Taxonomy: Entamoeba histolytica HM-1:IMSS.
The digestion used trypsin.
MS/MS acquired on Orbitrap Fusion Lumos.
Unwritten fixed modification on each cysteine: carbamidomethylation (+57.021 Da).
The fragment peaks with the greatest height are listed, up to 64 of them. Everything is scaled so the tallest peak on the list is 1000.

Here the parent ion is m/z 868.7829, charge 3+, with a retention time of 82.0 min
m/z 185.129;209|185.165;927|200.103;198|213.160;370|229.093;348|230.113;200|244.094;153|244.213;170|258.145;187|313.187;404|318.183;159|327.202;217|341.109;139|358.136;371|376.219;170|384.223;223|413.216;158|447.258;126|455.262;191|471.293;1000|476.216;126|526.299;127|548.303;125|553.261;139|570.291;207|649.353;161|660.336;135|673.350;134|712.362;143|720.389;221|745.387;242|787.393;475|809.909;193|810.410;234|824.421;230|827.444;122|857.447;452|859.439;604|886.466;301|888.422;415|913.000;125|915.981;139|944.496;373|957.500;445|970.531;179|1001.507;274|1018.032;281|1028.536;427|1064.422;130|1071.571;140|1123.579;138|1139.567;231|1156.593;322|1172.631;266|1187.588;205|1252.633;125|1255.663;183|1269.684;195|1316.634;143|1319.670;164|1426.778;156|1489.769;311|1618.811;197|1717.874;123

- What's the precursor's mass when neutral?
  2603.327 Da [(m/z − 1.00728) × 3].

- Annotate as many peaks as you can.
  y3 = 376.22, y4 = 447.26, y5 = 548.30, y6 = 649.35, y7 = 720.39, y8 = 857.45, y9 = 970.53, y10 = 1071.57, y11 = 1172.63, y12 = 1319.67, y12 2+ = 660.34, y14 = 1489.77, y14 2+ = 745.39, y15 = 1618.81, y15 2+ = 809.91, y16 = 1717.87, y16 2+ = 859.44, y17 2+ = 915.98, y18 2+ = 944.50, y19 2+ = 1018.03, y21 2+ = 1139.57, b2 = 213.16, b3 = 327.20, b5 = 570.29, y2-NH3 = 258.15, y12-CH4SO = 1255.66, y16-CH4SO 2+ = 827.44, y22-H2O 2+ = 1187.59, b5-NH3 = 553.26, b22-H2O 2+ = 1156.59, a2 = 185.17, int. NN = 229.09, int. TQ = 230.11, int. NE = 244.09, int. FGI = 318.18, int. NNE = 358.14, y15 2+ M+1 = 810.41

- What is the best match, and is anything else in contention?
  VINNEFGIVEGLM[Oxidation]TTIHATTATQK 0.99

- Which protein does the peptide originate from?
  Glyceraldehyde-3-phosphate dehydrogenase (EHI_008200, C4LVR9), residues 162 to 185.